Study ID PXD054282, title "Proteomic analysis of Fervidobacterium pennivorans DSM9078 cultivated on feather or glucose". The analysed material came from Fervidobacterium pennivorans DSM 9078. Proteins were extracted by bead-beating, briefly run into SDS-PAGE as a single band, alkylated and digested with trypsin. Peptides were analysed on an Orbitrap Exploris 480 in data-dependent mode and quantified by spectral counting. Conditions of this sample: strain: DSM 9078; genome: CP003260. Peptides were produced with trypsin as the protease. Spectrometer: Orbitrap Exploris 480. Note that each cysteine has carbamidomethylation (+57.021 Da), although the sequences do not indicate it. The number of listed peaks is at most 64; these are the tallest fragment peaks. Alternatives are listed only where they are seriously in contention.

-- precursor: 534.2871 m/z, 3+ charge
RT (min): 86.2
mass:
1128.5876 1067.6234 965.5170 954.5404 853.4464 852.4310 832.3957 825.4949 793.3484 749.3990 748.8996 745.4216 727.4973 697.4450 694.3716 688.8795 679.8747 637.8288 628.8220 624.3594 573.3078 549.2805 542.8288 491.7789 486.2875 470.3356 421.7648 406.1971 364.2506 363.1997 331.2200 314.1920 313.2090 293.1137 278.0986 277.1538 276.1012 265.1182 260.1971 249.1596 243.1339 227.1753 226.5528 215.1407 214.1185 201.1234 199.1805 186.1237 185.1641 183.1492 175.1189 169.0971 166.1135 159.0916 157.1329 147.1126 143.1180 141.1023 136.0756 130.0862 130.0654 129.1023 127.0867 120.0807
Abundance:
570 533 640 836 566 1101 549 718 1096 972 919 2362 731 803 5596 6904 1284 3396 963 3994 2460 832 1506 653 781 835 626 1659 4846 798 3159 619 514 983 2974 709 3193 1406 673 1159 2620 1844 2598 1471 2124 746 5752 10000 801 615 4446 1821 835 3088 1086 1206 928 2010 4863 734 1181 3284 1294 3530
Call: NVIEYLYFIDRR (firm)
Modified residues: none
Chemical formula: C75H113N19O20
Calculated monoisotopic mass: 1599.8409 Da
Mass error: -0.9 ppm
Explained intensity: 38%
Bond coverage: 6 of 11
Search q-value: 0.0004
Protein: DNA polymerase III, delta subunit (Ferpe_0235, H9UA41)
Measured neutral mass: 1599.839 Da
Order not shown by the fragments: N1-V2, L6-D10
Labelled peaks: Imm-F at 120.0807; Imm-Y at 136.0756; y2^2+ at 166.1135; y1 at 175.1189; a2 at 186.1237; b2 at 214.1185; y2-18 at 313.2090; y2-17 at 314.1920; y2 at 331.2200; internal IEY at 406.1971; y7^2+ at 491.7789; y8^2+ at 573.3078; y9-18^2+ at 628.8220; y9^2+ at 637.8288; y10^2+ at 694.3716; y6-17 at 852.4310; y7-17 at 965.5170; y8-17 at 1128.5876